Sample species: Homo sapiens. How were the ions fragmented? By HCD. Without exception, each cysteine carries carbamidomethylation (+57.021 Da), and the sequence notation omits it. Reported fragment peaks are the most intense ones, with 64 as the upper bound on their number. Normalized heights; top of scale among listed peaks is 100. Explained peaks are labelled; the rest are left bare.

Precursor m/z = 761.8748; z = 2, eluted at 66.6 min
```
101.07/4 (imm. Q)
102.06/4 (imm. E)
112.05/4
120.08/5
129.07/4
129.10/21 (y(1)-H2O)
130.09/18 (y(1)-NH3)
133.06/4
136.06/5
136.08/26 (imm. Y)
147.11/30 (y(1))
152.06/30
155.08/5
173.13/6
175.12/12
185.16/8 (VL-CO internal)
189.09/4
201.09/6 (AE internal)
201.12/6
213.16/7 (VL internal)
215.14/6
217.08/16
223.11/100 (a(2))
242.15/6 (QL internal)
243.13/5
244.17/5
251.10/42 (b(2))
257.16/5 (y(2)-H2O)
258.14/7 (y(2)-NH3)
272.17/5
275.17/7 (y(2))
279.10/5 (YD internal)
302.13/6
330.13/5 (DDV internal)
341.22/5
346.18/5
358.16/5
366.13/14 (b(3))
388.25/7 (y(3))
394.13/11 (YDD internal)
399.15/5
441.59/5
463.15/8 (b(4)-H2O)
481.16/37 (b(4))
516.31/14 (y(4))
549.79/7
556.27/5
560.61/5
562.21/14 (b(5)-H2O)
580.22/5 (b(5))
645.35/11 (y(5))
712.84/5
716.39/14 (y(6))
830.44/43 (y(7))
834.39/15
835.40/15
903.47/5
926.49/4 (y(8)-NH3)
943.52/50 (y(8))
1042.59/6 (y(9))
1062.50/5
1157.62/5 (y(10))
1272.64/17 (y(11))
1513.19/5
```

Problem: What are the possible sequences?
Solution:
1. SYDDVLNAEQLQK (0.99)

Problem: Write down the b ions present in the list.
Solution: b2, b3, b4 and b5.